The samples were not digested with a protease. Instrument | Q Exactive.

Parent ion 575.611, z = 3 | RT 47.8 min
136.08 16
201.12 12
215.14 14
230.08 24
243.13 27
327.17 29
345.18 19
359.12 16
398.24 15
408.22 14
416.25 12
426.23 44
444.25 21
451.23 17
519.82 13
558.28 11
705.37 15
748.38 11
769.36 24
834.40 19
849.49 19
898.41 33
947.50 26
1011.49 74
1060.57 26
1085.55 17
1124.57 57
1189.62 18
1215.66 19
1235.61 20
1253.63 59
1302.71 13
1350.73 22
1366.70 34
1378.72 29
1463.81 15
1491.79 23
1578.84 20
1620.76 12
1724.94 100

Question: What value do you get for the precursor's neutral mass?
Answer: Computed: 1723.811 Da. Method: (m/z − 1.00728) × 3.

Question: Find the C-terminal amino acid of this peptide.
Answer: Residue: arginine (R).

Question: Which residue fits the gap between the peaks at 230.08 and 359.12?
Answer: Between the peaks lies a gap of 129.04, matching glutamate (E), for which the residue mass is 129.04.

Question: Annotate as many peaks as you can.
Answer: y6 (769.36), y7 (898.41), y8 (1011.49), y9 (1124.57), y10 (1253.63), y11 (1366.70), y12 2+ (748.38), b2 (230.08), b3 (359.12), y6-CH4SO (705.37), y8-CH4SO (947.50), y9-CH4SO (1060.57), y10-CH4SO (1189.62), y10-H2O (1235.61)

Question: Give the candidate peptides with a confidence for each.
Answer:
1. NDELEIIEGM(ox)KFDR | 99%

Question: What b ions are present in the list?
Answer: b2 and b3.